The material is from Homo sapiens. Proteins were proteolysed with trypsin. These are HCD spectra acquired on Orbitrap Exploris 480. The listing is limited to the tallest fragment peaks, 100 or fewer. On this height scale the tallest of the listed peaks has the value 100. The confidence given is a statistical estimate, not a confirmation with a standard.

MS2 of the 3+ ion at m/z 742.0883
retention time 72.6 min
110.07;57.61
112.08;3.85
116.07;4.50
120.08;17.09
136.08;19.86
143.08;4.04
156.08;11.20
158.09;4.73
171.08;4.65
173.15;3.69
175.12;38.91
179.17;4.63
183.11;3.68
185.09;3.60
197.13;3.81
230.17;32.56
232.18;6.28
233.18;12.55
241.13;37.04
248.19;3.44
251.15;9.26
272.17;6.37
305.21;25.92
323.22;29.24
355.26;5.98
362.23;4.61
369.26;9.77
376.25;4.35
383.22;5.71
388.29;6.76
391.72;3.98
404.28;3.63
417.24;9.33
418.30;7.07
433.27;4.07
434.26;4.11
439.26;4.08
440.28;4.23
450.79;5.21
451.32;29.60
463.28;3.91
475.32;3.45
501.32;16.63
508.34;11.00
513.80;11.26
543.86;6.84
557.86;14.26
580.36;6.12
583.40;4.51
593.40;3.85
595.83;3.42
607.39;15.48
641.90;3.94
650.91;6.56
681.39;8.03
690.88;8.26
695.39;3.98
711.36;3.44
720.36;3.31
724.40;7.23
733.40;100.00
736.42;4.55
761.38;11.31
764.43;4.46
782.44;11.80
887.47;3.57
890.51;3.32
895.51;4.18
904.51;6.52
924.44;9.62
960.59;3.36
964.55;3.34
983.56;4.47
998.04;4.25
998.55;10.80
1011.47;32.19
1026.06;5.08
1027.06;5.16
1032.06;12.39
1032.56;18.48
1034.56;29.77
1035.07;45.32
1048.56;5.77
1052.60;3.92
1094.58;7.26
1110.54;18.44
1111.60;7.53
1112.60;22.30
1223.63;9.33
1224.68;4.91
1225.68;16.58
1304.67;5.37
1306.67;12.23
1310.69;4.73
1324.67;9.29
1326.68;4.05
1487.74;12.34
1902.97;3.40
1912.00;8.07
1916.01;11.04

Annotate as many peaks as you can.
175.12 = y1+, 417.24 = y3+, 761.38 = y7+, 924.44 = y8+, 1011.47 = y9+, 1110.54 = y10+, 1223.63 = y11+, 1324.67 = y12+, 1487.74 = y13+, 369.26 = b1++, 450.79 = b2++, 501.32 = b3++, 557.86 = b4++, 607.39 = b5++, 650.91 = b6++, 904.51 = b11++, 158.09 = y1-NH3+, 1306.67 = y12-H2O+, 641.90 = b6-H2O++, 136.08 = Y immonium, 305.21 = whole tag

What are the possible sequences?
(tmtpro)-K(tmtpro)YTLVSYGTGELER (99%)

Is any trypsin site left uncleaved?
Cleavage did not occur after K1; the total is 1.

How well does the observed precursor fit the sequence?
The m/z should be 742.0872 in theory, so the error is +1.5 ppm.

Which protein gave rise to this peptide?
Synaptopodin-2 (SYNPO2, Q9UMS6), residues 406 to 419.